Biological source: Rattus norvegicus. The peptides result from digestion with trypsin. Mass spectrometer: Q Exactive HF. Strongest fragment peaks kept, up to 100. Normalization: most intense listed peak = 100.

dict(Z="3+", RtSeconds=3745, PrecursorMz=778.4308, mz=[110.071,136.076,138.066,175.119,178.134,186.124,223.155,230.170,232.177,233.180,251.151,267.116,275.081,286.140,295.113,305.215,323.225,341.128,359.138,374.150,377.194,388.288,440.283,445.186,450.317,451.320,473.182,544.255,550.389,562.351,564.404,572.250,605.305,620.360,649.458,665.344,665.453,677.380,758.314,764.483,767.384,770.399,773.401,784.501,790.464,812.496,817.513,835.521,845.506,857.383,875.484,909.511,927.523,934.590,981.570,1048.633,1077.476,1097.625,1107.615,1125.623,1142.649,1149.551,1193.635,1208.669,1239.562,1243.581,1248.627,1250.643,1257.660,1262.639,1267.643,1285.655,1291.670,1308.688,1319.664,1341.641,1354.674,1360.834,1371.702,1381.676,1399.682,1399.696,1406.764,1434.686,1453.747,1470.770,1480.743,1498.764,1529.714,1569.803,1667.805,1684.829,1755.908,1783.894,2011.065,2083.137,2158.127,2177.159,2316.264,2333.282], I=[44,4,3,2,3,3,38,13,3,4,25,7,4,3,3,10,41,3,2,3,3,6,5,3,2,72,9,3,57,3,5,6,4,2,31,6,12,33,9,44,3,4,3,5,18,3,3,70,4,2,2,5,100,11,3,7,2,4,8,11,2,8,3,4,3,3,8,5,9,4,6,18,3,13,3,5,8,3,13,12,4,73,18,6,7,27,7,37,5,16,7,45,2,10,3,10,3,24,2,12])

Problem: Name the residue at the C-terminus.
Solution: K, that is, lysine.

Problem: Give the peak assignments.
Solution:
y1 +K[TMTpro]	451.32
y2 +V	550.39
y3 +V	649.46
y4 +D	764.48
y5 +A	835.52
y6 +V	934.59
y7 +N	1048.63
y8 +C[Carbamidomethyl]	1208.67
y10 +PT	1406.76
b5	812.50
b6 +D	927.52
b8 +PT	1125.62
b9 +C[Carbamidomethyl]	1285.66
b10 +N	1399.70
b11 +V	1498.76
b12 +A	1569.80
b13 +D	1684.83
b14 +V	1783.89
y5-H2O	817.51
b6-H2O	909.51
b8-H2O	1107.62
b9-H2O	1267.64
b10-H2O	1381.68
b11-H2O	1480.74
b13-NH3	1667.81
a5	784.50
a8	1097.63
a9	1257.66
a10	1371.70
a11	1470.77
a14	1755.91
precursor	2333.28
int. C[Carbamidomethyl]N	275.08
int. VAD	286.14
int. PTC[Carbamidomethyl]-H2O	341.13
int. PTC[Carbamidomethyl]	359.14
int. C[Carbamidomethyl]NV	374.15
int. C[Carbamidomethyl]NVA	445.19
int. PTC[Carbamidomethyl]N	473.18
int. PTC[Carbamidomethyl]NV	572.25
imm H	110.07
whole tag	305.22

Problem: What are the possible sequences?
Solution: [TMTpro]-HIGSIDPTC[Carbamidomethyl]NVADVVK[TMTpro]
Assignment confidence: 99%

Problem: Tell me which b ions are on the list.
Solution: b5, b6, b8, b9, b10, b11, b12, b13 and b14.

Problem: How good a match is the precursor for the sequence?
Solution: The calculated value is m/z 778.4308, and the resulting error is 0.0 ppm.

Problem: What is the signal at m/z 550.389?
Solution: m/z 550.389: y2, the last 2 residues (VK), charge 1+.